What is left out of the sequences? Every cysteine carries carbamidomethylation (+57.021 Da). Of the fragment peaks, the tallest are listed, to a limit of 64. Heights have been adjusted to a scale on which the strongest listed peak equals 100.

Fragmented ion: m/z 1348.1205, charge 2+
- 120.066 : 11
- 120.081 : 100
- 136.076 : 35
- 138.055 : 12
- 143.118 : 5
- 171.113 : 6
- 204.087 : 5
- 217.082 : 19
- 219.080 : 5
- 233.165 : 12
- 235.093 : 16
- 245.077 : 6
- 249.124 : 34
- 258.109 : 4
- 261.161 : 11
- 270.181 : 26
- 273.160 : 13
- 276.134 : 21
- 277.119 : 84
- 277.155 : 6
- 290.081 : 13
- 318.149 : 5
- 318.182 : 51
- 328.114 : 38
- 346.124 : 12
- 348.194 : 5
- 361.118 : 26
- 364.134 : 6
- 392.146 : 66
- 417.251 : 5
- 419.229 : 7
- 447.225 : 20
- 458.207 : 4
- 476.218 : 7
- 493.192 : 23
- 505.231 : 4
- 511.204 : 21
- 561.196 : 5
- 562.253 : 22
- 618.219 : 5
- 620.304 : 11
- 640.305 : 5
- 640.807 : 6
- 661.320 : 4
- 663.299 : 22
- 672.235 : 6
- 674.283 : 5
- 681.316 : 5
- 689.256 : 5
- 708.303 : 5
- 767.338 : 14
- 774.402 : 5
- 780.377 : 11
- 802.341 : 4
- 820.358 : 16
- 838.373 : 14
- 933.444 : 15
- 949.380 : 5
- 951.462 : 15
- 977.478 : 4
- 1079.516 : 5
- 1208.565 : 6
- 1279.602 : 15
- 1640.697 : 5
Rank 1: FQSSAVM[Oxidation]ALQEACEAYLVGLFEDT
Probability: 99%
Could also be: -
Modifications: oxidation on M7
Calculated mass: 2694.2193 Da
Precursor error: +2.6 ppm
Intensity explained: 82%
Cleavages seen: 14 of 23
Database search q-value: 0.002
Source protein: Histone H3.1 (H3C1, P68431)
Position in protein: 85-108
Specificity: one end was not made by the enzyme
Residues the ladder does not order: F1-Q2, S3-V6, C13-L17, G19-L20
Annotated peaks: 120.066 [y1] | 120.081 [immonium F] | 136.076 [immonium Y] | 143.118 [internal-AV-CO] | 171.113 [internal-AV] | 217.082 [y2-H2O] | 219.080 [internal-M[Oxidation]A] | 233.165 [internal-LF-CO] | 235.093 [y2] | 245.077 [internal-ED] | 249.124 [internal-FE-CO] | 258.109 [internal-QE] | 261.161 [internal-LF] | 270.181 [internal-LVG] | 276.134 [b2] | 277.119 [internal-FE] | 277.155 [internal-YL] | 290.081 [internal-CE] | 318.149 [internal-AVM[Oxidation]] | 318.182 [internal-GLF] | 346.124 [y3-H2O] | 348.194 [internal-AYL] | 361.118 [internal-EAC] | 364.134 [y3] | 392.146 [internal-FED] | 417.251 [internal-VGLF] | 447.225 [internal-GLFE] | 493.192 [y4-H2O] | 505.231 [internal-LFED] | 511.204 [y4] | 620.304 [b6] | 663.299 [y6-H2O] | 681.316 [y6] | 767.338 [b7] | 780.377 [y7] | 820.358 [b8-H2O] | 838.373 [b8] | 933.444 [b9-H2O] | 951.462 [b9] | 1079.516 [b10] | 1208.565 [b11] | 1279.602 [b12]

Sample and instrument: Sample origin: Homo sapiens. The study asks whether elexacaftor/tezacaftor/ivacaftor (ETI) modulator therapy shifts the cystic fibrosis sputum proteome toward health. Sputum from people with cystic fibrosis was sampled before and after starting ETI and compared with sputum from healthy volunteers and with repeat samples from patients not eligible for ETI, using label-free proteomics. Protease: trypsin. The mass spectrometer used for acquisition was Q Exactive HF.